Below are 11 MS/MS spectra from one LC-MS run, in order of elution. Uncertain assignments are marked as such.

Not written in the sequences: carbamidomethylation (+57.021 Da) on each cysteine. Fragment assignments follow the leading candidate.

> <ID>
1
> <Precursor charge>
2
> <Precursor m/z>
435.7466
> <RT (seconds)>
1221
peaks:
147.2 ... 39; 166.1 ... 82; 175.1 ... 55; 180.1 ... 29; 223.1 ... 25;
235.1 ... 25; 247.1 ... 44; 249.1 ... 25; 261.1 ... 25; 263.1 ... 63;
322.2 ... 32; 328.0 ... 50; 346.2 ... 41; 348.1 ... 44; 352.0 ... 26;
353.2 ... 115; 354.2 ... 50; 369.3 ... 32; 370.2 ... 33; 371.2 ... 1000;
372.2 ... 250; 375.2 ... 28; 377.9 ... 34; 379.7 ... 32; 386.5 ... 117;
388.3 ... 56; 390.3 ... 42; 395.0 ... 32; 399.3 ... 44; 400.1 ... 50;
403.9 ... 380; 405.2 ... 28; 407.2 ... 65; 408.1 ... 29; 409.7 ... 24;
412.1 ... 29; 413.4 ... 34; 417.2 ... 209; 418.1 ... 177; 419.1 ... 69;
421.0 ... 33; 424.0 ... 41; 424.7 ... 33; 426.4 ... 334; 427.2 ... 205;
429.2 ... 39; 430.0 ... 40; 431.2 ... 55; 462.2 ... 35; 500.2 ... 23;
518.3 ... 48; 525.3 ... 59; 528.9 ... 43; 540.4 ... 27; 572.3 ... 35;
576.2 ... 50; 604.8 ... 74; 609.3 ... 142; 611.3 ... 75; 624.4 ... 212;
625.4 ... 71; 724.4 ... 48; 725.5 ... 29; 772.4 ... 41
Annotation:
147.2: y1
247.1: b2
346.2: b3
371.2: y4-NH3
372.2: y4-NH3 iso1
386.5: y7^2
388.3: y4
426.4: precursor-H2O^2
525.3: y5
540.4: b5
611.3: b6
624.4: y6
625.4: y6 iso1
724.4: b7
725.5: b7 iso1
Peptide candidates:
1. VM(ox)VHGALK | confident
Share of listed intensity explained: 45%
From protein: Aspartate ammonia-lyase (aspA, Q8XDS0)
Position in protein: 278-285
Measured neutral mass: 869.479 Da

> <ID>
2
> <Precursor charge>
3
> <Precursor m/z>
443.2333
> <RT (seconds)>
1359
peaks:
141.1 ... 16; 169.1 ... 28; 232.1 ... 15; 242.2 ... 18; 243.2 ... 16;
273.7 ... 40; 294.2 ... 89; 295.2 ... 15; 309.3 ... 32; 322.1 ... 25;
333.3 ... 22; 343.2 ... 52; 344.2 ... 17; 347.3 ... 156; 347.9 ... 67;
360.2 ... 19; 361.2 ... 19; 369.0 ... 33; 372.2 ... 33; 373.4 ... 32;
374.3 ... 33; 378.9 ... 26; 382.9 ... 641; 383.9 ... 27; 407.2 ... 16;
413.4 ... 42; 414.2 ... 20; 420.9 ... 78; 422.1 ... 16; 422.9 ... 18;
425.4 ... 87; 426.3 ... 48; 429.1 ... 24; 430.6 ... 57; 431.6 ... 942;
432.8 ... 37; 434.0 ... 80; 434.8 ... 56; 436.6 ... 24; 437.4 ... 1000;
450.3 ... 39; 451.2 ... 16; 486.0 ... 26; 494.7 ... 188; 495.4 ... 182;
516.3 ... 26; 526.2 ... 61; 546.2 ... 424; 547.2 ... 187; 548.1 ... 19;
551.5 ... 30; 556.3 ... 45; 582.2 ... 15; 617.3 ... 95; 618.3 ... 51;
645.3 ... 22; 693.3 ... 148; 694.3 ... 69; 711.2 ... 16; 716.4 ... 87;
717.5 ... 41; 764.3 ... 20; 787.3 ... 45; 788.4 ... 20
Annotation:
309.3: y6^2
347.3: b6-H2O^2
382.9: b7-H2O^2
437.4: precursor-H2O^3
450.3: b4-H2O
451.2: b4-H2O iso1
494.7: y9^2
546.2: y5
547.2: y5 iso1
551.5: y10^2
617.3: y6
618.3: y6 iso1
693.3: b6-H2O
Peptide candidates:
1. EPIKNEAN(deam)NGLK | likely
2. EPIKNEANN(deam)GLK | unlikely
The doubt is over which residue is modified.
From protein: Peptidyl-prolyl cis-trans isomerase B (ppiB, P23869)
Position in protein: 66-77
Measured neutral mass: 1326.678 Da

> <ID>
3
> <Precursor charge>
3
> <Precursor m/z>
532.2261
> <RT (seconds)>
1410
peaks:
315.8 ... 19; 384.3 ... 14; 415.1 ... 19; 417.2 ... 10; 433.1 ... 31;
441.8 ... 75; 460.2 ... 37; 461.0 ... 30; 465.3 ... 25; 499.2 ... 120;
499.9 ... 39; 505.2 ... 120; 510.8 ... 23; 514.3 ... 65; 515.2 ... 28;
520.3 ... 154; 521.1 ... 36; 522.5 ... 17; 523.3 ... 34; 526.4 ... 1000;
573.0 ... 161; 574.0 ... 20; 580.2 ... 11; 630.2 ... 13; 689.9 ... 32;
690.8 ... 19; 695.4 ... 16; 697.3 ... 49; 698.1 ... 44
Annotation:
441.8: y8^2
499.2: y9^2
573.0: y10^2
689.9: y12^2
Peptide candidates:
1. QSSM(ox)FDDHPASAER via the M+1 peak | probable
Share of listed intensity explained: 17%
From protein: Metalloprotease LoiP (loiP, P25894)
Position in protein: 225-238
Measured neutral mass: 1593.656 Da (M+1 peak)

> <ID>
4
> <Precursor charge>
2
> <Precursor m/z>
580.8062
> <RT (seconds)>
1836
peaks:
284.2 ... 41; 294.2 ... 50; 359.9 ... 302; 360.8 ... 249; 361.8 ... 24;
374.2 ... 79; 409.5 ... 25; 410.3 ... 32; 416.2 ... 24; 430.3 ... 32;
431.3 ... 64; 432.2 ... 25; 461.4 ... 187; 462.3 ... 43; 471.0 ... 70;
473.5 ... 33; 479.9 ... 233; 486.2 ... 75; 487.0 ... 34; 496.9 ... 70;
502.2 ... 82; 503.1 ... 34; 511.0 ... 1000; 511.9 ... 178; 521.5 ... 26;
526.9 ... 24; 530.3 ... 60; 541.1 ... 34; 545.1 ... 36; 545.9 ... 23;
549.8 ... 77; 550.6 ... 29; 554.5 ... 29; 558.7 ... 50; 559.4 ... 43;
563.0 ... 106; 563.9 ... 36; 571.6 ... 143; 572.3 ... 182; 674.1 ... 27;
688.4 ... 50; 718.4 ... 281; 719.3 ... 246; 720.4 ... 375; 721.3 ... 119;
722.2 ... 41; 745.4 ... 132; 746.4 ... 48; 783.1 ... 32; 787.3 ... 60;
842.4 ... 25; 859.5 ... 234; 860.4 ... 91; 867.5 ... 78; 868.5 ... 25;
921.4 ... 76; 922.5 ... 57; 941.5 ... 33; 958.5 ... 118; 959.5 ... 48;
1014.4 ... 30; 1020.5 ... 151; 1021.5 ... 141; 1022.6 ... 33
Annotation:
284.2: b3-H2O
294.2: y2
416.2: b4
431.3: y3
432.2: y3 iso1
479.9: y9^2
502.2: a6
571.6: precursor-H2O^2
688.4: y6
745.4: y7
746.4: y7 iso1
842.4: y8-NH3
859.5: y8
860.4: y8 iso1
867.5: b9
868.5: b9 iso1
941.5: y9-NH3
958.5: y9
959.5: y9 iso1
1014.4: b10
Peptide candidates:
1. TTVNGGTVHFK | confident
Share of listed intensity explained: 24%
From protein: Type-1 fimbrial protein, A chain (fimA, P04128)
Position in protein: 26-36
Measured neutral mass: 1159.598 Da

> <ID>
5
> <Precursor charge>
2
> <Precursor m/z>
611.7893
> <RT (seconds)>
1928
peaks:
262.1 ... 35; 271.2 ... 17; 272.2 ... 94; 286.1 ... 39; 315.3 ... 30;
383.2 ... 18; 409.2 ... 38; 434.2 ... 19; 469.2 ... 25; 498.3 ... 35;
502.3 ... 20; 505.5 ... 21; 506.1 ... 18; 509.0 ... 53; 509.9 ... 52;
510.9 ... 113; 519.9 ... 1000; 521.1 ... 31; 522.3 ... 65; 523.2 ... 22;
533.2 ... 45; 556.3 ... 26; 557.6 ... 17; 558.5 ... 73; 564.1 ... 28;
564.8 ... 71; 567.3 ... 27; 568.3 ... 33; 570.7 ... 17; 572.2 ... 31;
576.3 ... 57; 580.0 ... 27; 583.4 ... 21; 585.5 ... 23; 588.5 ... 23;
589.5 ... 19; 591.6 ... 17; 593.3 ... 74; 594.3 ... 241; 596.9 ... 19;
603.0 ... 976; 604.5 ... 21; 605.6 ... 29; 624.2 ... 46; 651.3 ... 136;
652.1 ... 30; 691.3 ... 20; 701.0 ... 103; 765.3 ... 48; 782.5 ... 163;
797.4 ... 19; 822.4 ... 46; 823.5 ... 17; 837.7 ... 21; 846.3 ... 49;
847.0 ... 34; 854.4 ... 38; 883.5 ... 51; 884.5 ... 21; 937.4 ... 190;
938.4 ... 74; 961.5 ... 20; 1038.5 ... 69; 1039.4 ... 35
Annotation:
262.1: y2
286.1: b3
383.2: b4-H2O
409.2: y3
510.9: y9-H2O^2
519.9: y9^2
522.3: y4
523.2: y4 iso1
572.2: b6
576.3: y10^2
603.0: precursor-H2O^2
651.3: y5
765.3: y6
797.4: b8-NH3
822.4: y7
823.5: y7 iso1
937.4: y8
938.4: y8 iso1
961.5: b9
1038.5: y9
1039.4: y9 iso1
Peptide candidates:
1. ALTN(deam)GNELM(ox)SR | confident
Share of listed intensity explained: 62%
From protein: Putative aminohydrolase SsnA (ssnA, Q46812)
Position in protein: 344-354
Measured neutral mass: 1221.564 Da

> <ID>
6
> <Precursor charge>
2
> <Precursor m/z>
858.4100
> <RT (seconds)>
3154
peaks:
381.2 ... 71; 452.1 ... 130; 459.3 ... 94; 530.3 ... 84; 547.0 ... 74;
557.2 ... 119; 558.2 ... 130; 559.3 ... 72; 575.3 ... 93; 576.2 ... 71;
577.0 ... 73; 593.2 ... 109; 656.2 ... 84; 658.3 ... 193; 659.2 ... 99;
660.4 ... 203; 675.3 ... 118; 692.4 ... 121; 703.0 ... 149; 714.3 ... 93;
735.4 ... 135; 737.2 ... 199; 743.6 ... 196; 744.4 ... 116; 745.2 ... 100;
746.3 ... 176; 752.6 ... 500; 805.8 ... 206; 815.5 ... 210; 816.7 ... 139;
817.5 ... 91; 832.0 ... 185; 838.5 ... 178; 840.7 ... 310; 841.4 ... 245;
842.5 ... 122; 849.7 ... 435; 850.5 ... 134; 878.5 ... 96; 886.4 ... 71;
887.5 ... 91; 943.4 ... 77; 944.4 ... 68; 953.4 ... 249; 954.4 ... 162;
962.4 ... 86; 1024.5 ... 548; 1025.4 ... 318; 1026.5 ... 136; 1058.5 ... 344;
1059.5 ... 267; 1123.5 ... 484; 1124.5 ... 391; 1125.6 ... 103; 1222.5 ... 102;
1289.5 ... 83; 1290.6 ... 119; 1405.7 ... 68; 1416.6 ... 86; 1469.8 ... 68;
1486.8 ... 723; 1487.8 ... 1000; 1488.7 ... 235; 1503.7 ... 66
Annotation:
381.2: y3
452.1: y4
575.3: b5-H2O
593.2: b5
675.3: b6-NH3
692.4: b6
735.4: a7
737.2: y7
746.3: b7-NH3
838.5: y8
849.7: precursor-H2O^2
878.5: b8
953.4: y9
954.4: y9 iso1
962.4: b9-NH3
1024.5: y10
1025.4: y10 iso1
1123.5: y11
1124.5: y11 iso1
1222.5: y12
Peptide candidates:
1. QYTTVVADTGDIAAM(diox)K | probable
Share of listed intensity explained: 35%
From protein: Transaldolase B (talB, P0A871)
Position in protein: 10-25
Measured neutral mass: 1714.805 Da

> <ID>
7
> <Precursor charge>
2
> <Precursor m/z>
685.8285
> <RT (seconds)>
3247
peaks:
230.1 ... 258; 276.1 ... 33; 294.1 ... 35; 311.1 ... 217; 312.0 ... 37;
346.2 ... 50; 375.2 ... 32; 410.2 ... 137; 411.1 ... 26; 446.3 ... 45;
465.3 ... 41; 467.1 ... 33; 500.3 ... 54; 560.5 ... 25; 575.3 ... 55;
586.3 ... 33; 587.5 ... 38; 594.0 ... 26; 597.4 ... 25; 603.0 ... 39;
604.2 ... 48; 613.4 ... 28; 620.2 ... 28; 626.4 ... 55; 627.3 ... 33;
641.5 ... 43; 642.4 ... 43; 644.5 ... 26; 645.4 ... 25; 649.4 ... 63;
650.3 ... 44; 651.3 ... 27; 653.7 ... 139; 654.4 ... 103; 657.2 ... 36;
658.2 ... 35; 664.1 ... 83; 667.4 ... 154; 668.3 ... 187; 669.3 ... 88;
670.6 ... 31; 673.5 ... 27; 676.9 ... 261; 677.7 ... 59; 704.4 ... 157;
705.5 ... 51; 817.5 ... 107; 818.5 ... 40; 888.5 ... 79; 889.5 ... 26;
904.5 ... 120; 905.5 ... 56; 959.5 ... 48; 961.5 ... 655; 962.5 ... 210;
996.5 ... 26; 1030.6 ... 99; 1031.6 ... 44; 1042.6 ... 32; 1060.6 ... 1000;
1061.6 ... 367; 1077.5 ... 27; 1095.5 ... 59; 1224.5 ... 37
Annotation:
276.1: y2
311.1: b2
375.2: y3
410.2: b3
411.1: b3 iso1
446.3: y4
467.1: b4
575.3: y5
667.4: b6
676.9: precursor-H2O^2
704.4: y6
705.5: y6 iso1
817.5: y7
818.5: y7 iso1
904.5: y8
905.5: y8 iso1
961.5: y9
962.5: y9 iso1
996.5: b9
1042.6: y10-H2O
1060.6: y10
1061.6: y10 iso1
1077.5: b10-H2O
1095.5: b10
1224.5: b11
Peptide candidates:
1. YM(ox)VGSIEEAVEK | confident
Share of listed intensity explained: 64%
From protein: ATP synthase subunit beta (atpD, P0ABB6)
Position in protein: 445-456
Measured neutral mass: 1369.642 Da

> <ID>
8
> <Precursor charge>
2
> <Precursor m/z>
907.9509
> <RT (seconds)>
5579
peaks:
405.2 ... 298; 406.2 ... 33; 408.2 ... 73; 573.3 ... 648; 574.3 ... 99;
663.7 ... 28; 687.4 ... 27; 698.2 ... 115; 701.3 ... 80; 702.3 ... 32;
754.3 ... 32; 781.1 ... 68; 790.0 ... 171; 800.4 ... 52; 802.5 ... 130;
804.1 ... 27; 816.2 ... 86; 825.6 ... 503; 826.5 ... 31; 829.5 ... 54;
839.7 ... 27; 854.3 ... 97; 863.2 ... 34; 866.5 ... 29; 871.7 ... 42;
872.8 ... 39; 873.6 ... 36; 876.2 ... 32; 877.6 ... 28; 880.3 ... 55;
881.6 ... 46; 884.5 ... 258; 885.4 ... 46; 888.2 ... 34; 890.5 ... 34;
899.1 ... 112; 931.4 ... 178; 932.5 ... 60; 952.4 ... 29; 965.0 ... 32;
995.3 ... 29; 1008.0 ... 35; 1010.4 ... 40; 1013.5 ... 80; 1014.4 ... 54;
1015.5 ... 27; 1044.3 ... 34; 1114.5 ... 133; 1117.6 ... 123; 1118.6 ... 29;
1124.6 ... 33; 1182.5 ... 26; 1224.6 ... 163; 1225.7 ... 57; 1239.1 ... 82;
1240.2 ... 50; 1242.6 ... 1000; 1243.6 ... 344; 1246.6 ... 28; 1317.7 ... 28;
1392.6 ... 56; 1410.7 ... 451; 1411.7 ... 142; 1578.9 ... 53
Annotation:
405.2: y4
406.2: y4 iso1
573.3: y6
574.3: y6 iso1
698.2: b7
701.3: y7
702.3: y7 iso1
802.5: y8
866.5: b8-H2O
884.5: b8
885.4: b8 iso1
899.1: precursor-H2O^2
931.4: y9
932.5: y9 iso1
1013.5: b9
1014.4: b9 iso1
1114.5: b10
1117.6: y10
1118.6: y10 iso1
1224.6: b11-H2O
1242.6: b11
1243.6: b11 iso1
1246.6: y11
1317.7: y12
1392.6: b13-H2O
1410.7: b13
1411.7: b13 iso1
1578.9: b15
Peptide candidates:
1. LAAIEAEWETQPAPAAF | confident
Share of listed intensity explained: 69%
From protein: Cytochrome bd-I ubiquinol oxidase subunit 1 (cydA, P0ABJ9)
Position in protein: 253-269
Measured neutral mass: 1813.887 Da

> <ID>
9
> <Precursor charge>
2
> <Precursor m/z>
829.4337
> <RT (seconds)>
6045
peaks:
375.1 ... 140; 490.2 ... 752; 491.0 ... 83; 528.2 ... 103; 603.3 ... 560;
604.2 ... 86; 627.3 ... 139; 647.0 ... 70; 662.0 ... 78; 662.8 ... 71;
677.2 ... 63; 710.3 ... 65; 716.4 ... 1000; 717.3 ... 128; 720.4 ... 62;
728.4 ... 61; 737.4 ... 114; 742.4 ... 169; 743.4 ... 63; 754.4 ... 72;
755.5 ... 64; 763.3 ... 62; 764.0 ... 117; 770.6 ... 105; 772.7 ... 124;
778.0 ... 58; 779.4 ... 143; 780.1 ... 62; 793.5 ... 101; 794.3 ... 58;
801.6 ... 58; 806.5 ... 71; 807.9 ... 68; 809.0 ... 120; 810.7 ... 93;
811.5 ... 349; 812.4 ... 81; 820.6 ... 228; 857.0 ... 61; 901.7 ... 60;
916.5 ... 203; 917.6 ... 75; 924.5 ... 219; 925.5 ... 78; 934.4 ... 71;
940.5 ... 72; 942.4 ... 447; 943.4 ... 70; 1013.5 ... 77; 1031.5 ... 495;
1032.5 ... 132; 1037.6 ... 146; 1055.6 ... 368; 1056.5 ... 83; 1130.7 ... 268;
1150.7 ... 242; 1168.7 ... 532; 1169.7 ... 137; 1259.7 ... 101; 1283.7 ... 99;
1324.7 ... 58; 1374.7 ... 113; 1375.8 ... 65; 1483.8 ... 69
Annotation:
375.1: y3
490.2: y4
491.0: y4 iso1
528.2: b5
603.3: y5
604.2: y5 iso1
627.3: b6
716.4: y6
717.3: y6 iso1
728.4: y13-H2O^2
737.4: y13^2
742.4: b7
743.4: b7 iso1
811.5: b8-H2O or y7-H2O
820.6: precursor-H2O^2
916.5: y8
917.6: y8 iso1
924.5: b9-H2O
942.4: b9
943.4: b9 iso1
1013.5: y9-H2O
1031.5: y9
1032.5: y9 iso1
1037.6: b10-H2O
1055.6: b10
1056.5: b10 iso1
1130.7: y10
1150.7: b11-H2O
1168.7: b11
1169.7: b11 iso1
1259.7: y11
1283.7: b12
1374.7: y12
1375.8: y12 iso1
1483.8: b14
Peptide candidates:
1. ALVDEVDSILIDEAR | confident
Share of listed intensity explained: 78%
From protein: Protein translocase subunit SecA (secA, Q8X996)
Position in protein: 206-220
Measured neutral mass: 1656.853 Da

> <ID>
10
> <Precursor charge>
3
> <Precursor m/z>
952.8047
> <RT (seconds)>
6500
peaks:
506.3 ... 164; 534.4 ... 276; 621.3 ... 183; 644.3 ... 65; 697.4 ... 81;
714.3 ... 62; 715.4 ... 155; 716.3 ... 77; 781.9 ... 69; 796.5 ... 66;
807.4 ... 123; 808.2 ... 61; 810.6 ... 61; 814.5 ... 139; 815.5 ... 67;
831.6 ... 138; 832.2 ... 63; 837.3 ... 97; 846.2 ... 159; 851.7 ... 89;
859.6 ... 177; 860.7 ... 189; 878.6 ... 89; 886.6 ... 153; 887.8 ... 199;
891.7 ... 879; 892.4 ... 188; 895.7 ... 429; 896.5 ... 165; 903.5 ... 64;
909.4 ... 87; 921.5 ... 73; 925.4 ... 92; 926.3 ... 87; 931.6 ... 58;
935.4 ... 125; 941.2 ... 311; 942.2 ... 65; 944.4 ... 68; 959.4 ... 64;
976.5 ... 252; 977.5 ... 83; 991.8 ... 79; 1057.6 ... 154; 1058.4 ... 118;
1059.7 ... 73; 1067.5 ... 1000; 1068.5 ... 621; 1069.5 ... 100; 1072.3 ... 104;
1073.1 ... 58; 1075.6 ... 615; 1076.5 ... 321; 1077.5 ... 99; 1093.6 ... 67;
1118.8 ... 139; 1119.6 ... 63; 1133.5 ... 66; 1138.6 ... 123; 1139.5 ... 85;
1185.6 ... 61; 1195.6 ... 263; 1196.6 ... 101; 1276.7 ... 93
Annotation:
506.3: y4
534.4: y8^2
621.3: y5
714.3: b7
807.4: y6
808.2: y6 iso1
831.6: b16^2
886.6: b18-H2O^2
891.7: y16^2
895.7: b18^2
941.2: y17^2
959.4: b9-NH3
976.5: b9
977.5: b9 iso1
1057.6: b10-H2O
1058.4: b10-H2O iso1
1067.5: y8
1068.5: y8 iso1
1072.3: y19^2
1075.6: b10
1076.5: b10 iso1
1118.8: b21^2
1138.6: y9
1139.5: y9 iso1
1195.6: y10
1196.6: y10 iso1
Peptide candidates:
1. VQNTN(deam)GVYVVPAFTGLGAPYWDPYAR | likely
2. VQN(deam)TNGVYVVPAFTGLGAPYWDPYAR | unlikely
The doubt is over which residue is modified.
From protein: Glycerol kinase (glpK, P0A6F4)
Position in protein: 337-362
Measured neutral mass: 2855.392 Da

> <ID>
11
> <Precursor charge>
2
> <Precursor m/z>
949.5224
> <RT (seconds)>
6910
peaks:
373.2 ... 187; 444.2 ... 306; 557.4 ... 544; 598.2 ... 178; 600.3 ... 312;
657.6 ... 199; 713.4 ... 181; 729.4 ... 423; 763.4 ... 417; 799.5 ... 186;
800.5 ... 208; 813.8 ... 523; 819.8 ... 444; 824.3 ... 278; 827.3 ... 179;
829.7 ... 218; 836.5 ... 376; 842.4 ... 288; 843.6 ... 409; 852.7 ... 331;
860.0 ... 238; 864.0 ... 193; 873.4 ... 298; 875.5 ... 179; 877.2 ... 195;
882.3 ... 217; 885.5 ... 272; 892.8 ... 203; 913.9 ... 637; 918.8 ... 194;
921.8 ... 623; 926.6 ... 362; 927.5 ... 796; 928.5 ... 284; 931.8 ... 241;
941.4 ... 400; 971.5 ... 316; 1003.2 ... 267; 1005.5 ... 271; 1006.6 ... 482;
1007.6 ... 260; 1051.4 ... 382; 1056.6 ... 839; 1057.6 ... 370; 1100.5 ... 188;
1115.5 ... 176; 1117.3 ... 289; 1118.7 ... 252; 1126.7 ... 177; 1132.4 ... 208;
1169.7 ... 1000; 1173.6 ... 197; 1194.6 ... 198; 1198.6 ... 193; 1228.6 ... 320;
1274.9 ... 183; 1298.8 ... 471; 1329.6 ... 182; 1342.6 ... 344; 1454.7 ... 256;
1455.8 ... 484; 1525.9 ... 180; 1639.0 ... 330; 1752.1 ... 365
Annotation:
373.2: y3
444.2: y4
557.4: y5
600.3: b5
729.4: b6
799.5: y7
824.3: b7-H2O
836.5: y14^2
842.4: b7
927.5: y8
928.5: y8 iso1
971.5: b8
1056.6: y9
1057.6: y9 iso1
1169.7: y10
1228.6: b10
1298.8: y11
1454.7: b12
1525.9: b13 or y13-NH3
1639.0: b14
Peptide candidates:
1. LLEDEELEQEIIALIK | confident
Share of listed intensity explained: 39%
From protein: Phosphoenolpyruvate-protein phosphotransferase (ptsI, P08839)
Position in protein: 79-94
Measured neutral mass: 1897.030 Da

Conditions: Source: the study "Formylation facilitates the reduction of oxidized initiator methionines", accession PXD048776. The sample material stems from Escherichia coli. Sample conditions: method: C18 nanoLC, Orbitrap Fusion Lumos, positive mode, DDA CID. The sample was digested using trypsin. Fragmentation technique: CID. Fragment tolerance: 0.5 m/z.